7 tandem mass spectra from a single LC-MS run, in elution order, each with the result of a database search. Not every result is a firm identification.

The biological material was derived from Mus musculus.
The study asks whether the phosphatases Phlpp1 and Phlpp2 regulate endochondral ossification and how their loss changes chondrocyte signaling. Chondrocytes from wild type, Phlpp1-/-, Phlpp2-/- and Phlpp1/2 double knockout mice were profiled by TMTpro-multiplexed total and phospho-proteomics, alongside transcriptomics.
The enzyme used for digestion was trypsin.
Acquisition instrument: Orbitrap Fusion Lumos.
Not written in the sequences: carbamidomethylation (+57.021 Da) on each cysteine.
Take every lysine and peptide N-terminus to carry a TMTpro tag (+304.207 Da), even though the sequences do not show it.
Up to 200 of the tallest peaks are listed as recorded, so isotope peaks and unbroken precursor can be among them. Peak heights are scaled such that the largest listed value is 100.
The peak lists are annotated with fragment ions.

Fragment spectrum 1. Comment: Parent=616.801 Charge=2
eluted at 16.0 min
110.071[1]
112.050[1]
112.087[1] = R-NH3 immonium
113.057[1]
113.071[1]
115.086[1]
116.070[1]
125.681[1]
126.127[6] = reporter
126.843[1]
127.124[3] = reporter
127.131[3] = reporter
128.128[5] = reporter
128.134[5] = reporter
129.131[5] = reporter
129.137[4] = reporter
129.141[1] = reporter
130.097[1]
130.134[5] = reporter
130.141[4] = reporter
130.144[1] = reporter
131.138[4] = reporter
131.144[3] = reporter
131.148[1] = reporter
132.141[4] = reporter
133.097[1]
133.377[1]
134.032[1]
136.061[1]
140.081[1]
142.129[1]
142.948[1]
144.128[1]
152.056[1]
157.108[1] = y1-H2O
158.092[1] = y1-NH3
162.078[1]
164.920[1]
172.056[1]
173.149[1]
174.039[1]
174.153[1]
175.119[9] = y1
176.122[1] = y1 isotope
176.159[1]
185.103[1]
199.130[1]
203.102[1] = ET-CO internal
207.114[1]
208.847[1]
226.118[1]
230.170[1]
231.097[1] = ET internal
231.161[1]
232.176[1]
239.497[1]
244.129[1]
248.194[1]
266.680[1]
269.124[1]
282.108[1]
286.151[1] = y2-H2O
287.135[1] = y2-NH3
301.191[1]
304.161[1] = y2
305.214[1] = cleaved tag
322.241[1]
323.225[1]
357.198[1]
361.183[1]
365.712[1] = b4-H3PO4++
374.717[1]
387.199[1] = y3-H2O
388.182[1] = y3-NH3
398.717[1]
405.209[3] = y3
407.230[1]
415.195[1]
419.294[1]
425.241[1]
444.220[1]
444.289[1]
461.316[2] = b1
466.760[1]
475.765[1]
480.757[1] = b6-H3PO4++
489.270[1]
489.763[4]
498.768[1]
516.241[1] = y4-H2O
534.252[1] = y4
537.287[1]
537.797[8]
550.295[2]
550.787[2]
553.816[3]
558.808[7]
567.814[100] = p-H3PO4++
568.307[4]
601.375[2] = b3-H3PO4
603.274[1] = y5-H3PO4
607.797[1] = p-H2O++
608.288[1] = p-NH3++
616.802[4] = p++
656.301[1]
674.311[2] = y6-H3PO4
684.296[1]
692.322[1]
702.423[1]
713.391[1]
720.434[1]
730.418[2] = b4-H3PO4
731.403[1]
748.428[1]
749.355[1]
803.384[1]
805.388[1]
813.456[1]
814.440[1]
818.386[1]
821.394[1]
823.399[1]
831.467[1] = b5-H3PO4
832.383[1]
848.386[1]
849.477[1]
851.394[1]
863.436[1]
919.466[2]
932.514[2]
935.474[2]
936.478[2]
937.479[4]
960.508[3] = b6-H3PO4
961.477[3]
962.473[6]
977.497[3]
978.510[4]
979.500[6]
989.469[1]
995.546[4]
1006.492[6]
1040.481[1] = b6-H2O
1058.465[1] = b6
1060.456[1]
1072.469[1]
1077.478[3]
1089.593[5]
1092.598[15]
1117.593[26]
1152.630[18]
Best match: RAS(+79.97)ETER (almost certain, 99%)
PTMs: phosphorylation on S3
Protein match: Mucolipin-1 (Mcoln1, Q99J21)
Position in protein: 8-14

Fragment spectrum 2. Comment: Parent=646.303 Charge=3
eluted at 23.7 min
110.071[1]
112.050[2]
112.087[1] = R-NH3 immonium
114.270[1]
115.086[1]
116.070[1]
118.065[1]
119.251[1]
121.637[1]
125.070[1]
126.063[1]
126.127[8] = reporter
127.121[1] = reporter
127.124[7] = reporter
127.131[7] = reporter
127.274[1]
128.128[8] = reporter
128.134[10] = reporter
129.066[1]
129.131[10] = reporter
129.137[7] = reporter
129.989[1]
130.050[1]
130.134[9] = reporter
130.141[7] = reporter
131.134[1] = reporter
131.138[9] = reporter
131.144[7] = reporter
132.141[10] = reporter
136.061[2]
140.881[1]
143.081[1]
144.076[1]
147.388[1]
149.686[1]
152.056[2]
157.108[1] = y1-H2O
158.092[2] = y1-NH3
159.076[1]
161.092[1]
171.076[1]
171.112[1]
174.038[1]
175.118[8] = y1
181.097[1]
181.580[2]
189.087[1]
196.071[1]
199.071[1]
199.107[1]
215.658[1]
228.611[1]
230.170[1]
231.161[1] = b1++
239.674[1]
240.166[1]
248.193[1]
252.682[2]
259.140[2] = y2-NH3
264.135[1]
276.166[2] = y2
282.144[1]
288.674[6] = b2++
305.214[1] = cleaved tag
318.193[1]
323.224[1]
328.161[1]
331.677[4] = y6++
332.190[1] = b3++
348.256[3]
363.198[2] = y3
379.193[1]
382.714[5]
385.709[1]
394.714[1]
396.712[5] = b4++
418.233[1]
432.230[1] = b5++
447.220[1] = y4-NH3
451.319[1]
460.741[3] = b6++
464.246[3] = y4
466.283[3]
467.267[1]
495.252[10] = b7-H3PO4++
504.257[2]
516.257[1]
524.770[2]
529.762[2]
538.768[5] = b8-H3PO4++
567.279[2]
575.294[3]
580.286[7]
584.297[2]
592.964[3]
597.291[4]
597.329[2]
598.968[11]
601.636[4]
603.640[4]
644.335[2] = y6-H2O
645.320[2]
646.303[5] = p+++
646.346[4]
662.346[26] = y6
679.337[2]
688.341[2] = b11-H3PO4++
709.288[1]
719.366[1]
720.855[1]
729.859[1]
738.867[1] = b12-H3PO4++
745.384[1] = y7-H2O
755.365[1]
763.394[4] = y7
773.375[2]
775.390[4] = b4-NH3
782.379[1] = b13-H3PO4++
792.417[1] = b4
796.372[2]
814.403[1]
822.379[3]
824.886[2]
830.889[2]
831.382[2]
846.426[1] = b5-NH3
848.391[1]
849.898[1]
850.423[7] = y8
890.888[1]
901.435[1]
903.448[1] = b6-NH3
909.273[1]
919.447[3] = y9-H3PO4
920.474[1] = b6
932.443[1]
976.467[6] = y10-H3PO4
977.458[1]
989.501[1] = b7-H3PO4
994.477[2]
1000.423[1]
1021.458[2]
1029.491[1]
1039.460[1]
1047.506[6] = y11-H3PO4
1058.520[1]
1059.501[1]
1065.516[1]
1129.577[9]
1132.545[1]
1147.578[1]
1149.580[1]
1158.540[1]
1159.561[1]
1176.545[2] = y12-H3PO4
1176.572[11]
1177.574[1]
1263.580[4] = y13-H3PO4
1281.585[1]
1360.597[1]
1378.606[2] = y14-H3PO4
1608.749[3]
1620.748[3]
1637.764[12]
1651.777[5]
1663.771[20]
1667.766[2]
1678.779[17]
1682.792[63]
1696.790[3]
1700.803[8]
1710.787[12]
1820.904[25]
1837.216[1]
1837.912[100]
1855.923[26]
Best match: RDSEAGS(+79.97)STPTTSTR (highly likely, 95%)
PTMs: phosphorylation on S7
Protein match: SWI/SNF-related matrix-associated actin-dependent regulator of chromatin subfamily A member 4 (Smarca4, Q3TKT4)
Position in protein: 1382-1396

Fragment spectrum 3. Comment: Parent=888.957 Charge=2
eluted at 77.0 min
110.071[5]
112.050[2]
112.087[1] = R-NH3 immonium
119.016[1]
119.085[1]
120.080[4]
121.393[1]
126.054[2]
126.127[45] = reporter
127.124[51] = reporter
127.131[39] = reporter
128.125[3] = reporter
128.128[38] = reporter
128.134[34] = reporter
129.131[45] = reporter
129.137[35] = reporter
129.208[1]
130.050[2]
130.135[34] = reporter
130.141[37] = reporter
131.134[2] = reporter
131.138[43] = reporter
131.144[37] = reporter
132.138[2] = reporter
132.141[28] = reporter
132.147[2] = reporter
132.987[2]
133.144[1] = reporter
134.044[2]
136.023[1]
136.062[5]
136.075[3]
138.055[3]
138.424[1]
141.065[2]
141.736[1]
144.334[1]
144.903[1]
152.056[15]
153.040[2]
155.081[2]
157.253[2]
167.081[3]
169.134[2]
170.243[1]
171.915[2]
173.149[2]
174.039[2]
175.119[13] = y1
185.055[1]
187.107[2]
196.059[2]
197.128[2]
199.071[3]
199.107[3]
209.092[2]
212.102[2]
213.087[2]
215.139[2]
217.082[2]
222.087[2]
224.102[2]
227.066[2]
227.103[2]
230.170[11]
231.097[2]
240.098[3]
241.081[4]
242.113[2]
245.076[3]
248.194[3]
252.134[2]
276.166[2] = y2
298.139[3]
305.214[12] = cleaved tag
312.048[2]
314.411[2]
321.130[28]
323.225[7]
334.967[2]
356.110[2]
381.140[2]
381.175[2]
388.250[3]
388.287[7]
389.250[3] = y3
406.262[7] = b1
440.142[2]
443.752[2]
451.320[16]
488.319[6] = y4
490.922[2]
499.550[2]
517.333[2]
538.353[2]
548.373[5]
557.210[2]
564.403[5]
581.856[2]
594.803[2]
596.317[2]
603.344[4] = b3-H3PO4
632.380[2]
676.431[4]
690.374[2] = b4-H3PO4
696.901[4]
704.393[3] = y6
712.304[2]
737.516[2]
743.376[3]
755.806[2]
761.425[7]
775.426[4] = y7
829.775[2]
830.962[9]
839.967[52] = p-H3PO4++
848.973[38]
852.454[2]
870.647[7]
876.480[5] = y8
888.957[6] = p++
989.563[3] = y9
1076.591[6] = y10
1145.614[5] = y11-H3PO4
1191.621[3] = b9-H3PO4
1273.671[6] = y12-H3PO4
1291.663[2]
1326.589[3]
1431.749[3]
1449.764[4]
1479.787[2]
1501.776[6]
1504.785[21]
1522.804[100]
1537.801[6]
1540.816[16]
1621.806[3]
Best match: TQS(+79.97)SLTASEVLTR (almost certain, 98%)
PTMs: phosphorylation on S3

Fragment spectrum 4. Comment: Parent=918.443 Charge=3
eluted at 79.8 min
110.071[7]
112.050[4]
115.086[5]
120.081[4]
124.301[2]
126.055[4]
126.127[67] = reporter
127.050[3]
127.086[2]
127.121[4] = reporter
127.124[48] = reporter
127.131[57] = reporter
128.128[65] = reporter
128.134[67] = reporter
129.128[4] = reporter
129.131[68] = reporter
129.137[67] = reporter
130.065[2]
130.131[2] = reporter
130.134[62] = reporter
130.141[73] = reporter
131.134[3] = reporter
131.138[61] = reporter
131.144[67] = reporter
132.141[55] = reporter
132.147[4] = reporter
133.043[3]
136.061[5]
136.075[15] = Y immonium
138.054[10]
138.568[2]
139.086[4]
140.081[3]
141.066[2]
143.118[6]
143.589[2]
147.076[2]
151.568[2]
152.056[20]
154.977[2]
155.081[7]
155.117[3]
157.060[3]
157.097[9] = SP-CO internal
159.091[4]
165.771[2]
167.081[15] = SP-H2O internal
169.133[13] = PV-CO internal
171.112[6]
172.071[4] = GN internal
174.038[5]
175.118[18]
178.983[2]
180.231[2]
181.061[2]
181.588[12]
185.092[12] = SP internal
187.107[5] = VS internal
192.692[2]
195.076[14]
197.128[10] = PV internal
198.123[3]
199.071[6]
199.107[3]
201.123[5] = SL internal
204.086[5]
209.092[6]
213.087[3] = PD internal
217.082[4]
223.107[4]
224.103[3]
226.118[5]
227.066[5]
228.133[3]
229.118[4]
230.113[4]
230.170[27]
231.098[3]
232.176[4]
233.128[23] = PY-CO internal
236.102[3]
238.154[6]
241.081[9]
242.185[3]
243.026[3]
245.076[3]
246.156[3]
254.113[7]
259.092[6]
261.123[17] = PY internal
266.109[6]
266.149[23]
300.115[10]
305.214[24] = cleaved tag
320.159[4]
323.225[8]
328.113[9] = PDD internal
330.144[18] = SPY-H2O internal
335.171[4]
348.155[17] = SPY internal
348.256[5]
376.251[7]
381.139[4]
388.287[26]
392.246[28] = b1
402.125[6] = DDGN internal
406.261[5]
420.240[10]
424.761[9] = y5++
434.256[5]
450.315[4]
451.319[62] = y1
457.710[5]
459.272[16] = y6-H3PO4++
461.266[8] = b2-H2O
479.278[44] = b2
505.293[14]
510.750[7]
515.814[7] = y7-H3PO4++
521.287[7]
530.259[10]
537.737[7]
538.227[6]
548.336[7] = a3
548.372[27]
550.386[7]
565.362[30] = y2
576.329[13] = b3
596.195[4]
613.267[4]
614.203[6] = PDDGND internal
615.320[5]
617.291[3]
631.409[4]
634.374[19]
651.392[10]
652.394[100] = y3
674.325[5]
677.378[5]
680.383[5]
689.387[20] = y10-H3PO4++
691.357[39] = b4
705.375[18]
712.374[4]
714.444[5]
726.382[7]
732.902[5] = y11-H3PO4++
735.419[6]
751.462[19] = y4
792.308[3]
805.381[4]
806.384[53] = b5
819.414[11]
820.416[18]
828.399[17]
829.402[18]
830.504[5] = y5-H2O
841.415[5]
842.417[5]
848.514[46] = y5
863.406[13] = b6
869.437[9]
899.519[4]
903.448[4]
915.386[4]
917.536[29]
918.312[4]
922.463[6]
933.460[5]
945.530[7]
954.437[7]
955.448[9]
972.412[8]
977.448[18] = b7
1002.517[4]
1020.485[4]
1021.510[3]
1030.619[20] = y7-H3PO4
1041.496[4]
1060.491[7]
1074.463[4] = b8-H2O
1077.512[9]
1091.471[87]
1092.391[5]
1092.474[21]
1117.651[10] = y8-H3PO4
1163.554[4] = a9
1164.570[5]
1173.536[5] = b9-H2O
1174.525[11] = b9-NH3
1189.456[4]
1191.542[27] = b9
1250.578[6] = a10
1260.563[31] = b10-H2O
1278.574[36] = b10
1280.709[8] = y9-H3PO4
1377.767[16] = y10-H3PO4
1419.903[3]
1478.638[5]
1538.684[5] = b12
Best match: SSPDDGNDVSPYSLS(+79.97)PVSNK (almost certain, 99%)
PTMs: phosphorylation on S15
Protein match: Fizzy-related protein homolog (Fzr1, Q9R1K5)
Position in protein: 137-156

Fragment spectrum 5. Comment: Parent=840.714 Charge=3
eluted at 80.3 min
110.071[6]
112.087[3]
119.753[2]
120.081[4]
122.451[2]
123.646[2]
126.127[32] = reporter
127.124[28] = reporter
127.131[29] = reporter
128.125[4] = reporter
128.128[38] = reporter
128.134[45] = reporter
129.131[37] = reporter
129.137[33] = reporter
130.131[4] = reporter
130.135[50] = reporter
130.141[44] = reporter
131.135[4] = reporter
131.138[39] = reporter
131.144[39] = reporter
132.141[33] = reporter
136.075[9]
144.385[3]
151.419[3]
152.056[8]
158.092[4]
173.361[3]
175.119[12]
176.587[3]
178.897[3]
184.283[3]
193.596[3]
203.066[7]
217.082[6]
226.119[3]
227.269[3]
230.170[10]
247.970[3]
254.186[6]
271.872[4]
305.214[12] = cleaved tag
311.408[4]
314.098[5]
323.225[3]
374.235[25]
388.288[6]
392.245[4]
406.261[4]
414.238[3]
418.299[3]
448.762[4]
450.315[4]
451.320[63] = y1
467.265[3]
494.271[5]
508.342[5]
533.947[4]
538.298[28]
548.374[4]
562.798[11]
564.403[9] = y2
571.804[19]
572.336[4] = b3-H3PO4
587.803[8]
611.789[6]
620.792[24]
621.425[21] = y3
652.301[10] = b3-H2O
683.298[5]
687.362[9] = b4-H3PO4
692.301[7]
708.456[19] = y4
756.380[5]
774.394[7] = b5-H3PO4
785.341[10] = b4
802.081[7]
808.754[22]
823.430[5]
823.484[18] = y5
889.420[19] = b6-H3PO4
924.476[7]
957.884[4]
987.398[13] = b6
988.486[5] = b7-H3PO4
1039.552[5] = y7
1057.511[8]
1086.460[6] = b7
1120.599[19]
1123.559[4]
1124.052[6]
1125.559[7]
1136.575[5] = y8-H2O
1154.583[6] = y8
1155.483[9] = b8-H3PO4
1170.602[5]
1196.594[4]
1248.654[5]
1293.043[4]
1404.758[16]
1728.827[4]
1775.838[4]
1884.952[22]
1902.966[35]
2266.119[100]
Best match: S(+79.97)PTDSDVS(+79.97)LDSEDSGLK (more likely than not, 75%); else SPT(+79.97)DSDVS(+79.97)LDSEDSGLK (less likely, 20%)
The doubt is over which residue is modified.

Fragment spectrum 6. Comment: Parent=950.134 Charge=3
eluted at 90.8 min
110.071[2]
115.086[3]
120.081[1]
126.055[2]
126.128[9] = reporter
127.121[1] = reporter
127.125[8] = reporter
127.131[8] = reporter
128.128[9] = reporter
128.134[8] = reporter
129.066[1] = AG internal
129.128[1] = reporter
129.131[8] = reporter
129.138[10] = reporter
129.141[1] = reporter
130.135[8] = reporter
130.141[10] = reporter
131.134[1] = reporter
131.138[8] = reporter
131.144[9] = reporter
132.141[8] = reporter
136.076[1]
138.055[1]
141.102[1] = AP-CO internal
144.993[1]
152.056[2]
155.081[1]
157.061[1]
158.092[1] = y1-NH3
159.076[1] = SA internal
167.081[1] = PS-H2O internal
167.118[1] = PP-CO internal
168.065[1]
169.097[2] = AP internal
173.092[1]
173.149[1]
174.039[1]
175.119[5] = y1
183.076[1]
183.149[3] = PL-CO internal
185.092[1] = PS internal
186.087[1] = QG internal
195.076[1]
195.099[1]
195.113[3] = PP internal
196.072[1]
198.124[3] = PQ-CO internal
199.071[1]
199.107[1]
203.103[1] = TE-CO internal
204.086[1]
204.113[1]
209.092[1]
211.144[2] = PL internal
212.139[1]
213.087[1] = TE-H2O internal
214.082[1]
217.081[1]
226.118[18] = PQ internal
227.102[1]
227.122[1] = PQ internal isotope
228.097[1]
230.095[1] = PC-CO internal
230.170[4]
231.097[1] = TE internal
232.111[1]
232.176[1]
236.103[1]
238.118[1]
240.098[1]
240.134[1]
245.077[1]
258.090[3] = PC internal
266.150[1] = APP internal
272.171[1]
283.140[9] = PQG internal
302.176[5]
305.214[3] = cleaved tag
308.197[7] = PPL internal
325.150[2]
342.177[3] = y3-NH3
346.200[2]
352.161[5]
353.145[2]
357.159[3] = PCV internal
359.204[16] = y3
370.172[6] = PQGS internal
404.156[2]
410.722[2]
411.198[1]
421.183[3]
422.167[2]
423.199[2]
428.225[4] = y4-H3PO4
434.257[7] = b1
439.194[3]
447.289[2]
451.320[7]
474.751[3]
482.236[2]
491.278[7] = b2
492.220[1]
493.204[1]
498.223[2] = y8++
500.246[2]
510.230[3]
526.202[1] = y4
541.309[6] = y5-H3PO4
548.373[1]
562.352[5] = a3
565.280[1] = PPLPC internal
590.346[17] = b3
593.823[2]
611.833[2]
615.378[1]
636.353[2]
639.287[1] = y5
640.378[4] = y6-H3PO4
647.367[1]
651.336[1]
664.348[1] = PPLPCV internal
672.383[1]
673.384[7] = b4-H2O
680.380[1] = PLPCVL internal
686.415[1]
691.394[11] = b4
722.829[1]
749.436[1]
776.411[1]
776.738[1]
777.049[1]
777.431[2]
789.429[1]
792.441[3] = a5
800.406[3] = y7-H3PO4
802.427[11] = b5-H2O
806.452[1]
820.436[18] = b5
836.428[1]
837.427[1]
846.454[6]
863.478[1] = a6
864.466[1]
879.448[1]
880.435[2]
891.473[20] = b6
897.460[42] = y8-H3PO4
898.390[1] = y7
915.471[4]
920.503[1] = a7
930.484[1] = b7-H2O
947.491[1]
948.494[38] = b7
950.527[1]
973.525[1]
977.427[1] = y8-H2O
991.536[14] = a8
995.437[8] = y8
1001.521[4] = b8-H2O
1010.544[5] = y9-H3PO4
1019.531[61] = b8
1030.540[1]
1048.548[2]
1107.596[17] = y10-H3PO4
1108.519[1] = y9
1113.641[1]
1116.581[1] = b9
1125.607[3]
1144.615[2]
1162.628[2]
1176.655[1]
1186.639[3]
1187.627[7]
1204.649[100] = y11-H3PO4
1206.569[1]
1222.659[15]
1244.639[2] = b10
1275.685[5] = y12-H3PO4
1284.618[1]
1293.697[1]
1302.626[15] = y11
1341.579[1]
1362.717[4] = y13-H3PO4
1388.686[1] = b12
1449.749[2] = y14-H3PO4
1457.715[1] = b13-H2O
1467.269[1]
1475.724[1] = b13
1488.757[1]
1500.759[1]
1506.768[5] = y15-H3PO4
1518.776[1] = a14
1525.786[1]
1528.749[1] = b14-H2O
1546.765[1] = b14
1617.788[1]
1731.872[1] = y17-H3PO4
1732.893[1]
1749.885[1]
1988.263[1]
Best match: EGVTEAGAPQGSSAPPLPCVLS(+79.97)PSR (almost certain, 99%)
PTMs: phosphorylation on S22
Protein match: Arfaptin-1 (Arfip1, G5E8V9)
Position in protein: 58-82

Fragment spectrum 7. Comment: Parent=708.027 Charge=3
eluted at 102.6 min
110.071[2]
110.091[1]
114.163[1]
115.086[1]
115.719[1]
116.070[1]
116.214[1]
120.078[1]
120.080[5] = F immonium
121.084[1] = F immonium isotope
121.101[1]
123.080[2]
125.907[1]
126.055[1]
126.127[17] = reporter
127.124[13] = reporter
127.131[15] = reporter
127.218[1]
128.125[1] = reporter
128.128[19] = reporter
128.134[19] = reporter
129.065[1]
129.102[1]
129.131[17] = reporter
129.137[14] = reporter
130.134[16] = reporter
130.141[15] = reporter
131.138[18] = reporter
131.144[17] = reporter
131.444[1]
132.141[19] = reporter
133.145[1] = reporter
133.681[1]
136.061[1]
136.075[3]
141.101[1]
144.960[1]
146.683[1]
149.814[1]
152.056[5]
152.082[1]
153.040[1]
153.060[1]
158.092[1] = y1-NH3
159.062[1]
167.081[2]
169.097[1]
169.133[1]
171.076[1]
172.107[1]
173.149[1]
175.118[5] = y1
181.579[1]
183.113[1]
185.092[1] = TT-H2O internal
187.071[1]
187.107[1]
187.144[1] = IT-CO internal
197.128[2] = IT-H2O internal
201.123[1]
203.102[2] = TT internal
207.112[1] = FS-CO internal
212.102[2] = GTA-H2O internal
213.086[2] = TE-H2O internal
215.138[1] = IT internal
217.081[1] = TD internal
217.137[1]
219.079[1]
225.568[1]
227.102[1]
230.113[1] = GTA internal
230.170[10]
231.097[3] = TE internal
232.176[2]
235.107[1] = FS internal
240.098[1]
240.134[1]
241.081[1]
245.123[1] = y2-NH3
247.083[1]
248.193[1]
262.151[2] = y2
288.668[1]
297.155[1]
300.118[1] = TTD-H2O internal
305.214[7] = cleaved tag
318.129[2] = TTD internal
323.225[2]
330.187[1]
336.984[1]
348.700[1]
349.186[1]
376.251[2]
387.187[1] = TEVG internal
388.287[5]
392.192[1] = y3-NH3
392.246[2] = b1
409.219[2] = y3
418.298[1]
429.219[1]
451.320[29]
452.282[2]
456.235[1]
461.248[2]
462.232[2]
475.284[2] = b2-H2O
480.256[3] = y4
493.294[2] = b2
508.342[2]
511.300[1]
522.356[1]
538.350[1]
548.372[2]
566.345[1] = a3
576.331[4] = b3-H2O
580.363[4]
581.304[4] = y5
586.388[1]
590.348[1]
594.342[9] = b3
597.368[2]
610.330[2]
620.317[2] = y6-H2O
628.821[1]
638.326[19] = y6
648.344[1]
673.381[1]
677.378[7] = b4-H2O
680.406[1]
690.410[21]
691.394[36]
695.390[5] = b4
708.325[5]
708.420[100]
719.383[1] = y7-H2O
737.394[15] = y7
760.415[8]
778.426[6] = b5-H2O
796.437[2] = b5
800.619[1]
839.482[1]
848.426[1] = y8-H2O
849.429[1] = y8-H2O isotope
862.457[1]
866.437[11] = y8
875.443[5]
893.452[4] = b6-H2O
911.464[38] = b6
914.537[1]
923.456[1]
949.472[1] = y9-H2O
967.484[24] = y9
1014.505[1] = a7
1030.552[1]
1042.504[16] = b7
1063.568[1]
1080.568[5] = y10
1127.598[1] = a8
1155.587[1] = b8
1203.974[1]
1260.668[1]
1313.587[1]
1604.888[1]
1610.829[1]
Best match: STTTTDMITEVGTAFSR (almost certain, 99%)
PTMs: only the fixed ones
Protein match: ATP-dependent (S)-NAD(P)H-hydrate dehydratase (Naxd, Q9CZ42)
Position in protein: 323-339